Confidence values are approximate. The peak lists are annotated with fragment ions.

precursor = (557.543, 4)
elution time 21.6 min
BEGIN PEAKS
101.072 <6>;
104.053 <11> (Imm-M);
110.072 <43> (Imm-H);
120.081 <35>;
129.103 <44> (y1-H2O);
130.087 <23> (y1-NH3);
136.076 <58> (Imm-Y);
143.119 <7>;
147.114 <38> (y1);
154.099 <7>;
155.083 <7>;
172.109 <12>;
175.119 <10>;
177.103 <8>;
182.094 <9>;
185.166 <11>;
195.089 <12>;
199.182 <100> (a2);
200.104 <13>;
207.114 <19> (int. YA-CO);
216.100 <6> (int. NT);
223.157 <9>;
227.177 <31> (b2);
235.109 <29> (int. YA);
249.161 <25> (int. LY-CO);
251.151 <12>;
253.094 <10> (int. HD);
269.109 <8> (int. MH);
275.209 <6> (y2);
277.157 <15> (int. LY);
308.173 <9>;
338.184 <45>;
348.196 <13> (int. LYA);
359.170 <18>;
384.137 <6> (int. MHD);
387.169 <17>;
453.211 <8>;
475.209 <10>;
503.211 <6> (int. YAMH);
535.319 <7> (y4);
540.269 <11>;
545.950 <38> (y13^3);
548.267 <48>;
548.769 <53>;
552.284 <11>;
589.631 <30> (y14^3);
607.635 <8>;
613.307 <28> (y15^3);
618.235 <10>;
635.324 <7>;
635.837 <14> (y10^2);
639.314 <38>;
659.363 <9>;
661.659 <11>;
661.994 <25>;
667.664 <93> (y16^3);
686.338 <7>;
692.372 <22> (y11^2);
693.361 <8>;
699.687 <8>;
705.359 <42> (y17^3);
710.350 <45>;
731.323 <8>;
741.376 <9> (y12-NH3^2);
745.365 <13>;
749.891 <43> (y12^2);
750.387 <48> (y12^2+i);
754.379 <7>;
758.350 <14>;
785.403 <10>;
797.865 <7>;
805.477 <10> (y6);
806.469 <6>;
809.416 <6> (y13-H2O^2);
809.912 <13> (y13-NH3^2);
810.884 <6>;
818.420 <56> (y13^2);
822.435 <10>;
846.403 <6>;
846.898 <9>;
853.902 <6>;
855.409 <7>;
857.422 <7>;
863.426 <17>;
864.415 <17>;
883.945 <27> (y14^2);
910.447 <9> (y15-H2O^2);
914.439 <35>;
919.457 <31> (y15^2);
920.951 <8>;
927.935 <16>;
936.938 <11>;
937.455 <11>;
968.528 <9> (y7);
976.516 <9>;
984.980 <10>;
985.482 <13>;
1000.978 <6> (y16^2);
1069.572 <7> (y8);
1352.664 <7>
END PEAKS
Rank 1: ILYAMHDLSNTYNRPYKK, near certain, 99%
Mods: none | Explained intensity: 56% | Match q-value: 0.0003 | Protein: DNA gyrase subunit A (gyrA, A0A4P6HF42) | Observed mass: 2226.143 Da | Order taken from the database: S9-N10, N13-R14, P15-Y16
Apparently also in the isolation window: QAGFASVDYR/2 at m/z 557.27, with 175.119 y1, 200.104 b2, 338.184 y2, 453.211 y3, 552.284 y4, 639.314 y5, 710.350 y6, 857.422 y7, 914.439 y8, 985.482 y9

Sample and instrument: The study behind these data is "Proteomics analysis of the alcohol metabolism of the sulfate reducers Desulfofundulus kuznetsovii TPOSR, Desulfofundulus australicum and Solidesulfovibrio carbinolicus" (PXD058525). The peptides come from proteins digested with trypsin. Data were collected with HCD fragmentation on Orbitrap Exploris 480.